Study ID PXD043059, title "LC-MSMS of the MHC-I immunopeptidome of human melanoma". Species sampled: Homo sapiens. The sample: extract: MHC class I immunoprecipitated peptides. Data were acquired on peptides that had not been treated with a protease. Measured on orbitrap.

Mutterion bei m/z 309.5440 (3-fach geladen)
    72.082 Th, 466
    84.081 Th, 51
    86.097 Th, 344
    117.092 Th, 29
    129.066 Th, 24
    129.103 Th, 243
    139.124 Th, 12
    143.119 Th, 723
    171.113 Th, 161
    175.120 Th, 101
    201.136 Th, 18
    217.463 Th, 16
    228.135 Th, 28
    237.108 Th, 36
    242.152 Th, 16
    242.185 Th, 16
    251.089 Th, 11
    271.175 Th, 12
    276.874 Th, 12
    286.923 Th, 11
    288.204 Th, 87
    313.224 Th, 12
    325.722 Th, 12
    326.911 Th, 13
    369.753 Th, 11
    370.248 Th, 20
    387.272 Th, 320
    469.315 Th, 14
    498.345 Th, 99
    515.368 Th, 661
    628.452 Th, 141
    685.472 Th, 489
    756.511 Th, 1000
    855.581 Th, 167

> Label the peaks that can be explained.
175.120 -> y1 | 288.204 -> y2 | 685.472 -> y6 | 756.511 -> y7 | 171.113 -> b2 | 242.152 -> b3 | 469.315 -> b5 | 271.175 -> y2-NH3 | 370.248 -> y7-NH3²⁺ | 143.119 -> a2 | 242.185 -> internal KL | 72.082 -> immonium V | 84.081 -> immonium K-NH3 | 86.097 -> immonium L/I

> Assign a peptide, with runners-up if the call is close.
{"VAAVKLGLR": "95%"}

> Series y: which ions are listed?
y1, y2, y6 and y7.